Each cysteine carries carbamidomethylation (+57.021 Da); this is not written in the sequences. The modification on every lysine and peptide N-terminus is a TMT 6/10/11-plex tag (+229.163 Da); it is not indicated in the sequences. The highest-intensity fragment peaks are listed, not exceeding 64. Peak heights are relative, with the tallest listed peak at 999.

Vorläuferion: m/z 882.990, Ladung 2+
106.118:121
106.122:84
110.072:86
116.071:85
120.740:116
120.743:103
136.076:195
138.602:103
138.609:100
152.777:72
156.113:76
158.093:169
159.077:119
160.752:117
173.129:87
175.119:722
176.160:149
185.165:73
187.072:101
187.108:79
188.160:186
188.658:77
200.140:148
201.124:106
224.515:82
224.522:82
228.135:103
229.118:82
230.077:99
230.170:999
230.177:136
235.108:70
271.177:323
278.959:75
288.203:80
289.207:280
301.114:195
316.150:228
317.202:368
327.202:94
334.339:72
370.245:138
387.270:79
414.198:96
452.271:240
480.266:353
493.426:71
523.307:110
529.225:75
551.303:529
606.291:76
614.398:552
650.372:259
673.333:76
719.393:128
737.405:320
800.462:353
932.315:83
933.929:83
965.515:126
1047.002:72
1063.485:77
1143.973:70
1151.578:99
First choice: SYAVSLDADNLVLR
Probability: 0.99
Next best: none in contention
Modified residues: only the fixed ones
Chemical formula: C75[13C]4H130N19[15N]O25
Share of listed intensity explained: 75%
Backbone bonds with an ion: 10 of 13
Source protein: Probable histone-arginine methyltransferase CARMER (Art4, Q9VH48)
Protein's organism: Drosophila melanogaster
Annotation: imm. Y at 136.076 | y1-NH3+ at 158.093 | int. DA-CO at 159.077 | int. SL-CO at 173.129 | y1+ at 175.119 | int. DA at 187.072 | int. VS at 187.108 | int. NL-CO at 200.140 | int. SL at 201.124 | int. NL at 228.135 | int. LD at 229.118 | int. DN at 230.077 | whole tag at 230.170 | int. YA at 235.108 | y2-NH3+ at 271.177 | y2+ at 288.203 | a1+ at 289.207 | int. ADN at 301.114 | int. SLD at 316.150 | b1+ at 317.202 | int. NLV at 327.202 | y3-NH3+ at 370.245 | y3+ at 387.270 | int. ADNL at 414.198 | a2+ at 452.271 | b2+ at 480.266 | a3+ at 523.307 | b3+ at 551.303 | y5+ at 614.398 | b4+ at 650.372 | b5-H2O+ at 719.393 | b5+ at 737.405 | y7+ at 800.462 | b7+ at 965.515 | b9+ at 1151.578

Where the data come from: Material from Drosophila melanogaster was analysed. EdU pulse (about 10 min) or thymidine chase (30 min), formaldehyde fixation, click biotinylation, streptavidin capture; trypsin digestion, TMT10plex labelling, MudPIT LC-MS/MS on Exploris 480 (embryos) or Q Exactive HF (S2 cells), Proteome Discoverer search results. Experimental condition: material: whole embryos; time: 3-5 h after egg laying (post-MZT); extract: iPOND streptavidin pull-down of EdU-labelled nascent chromatin; multiplexed conditions: EdU pulse and thymidine chase replicates. Protease: trypsin. Fragment ions were generated by HCD.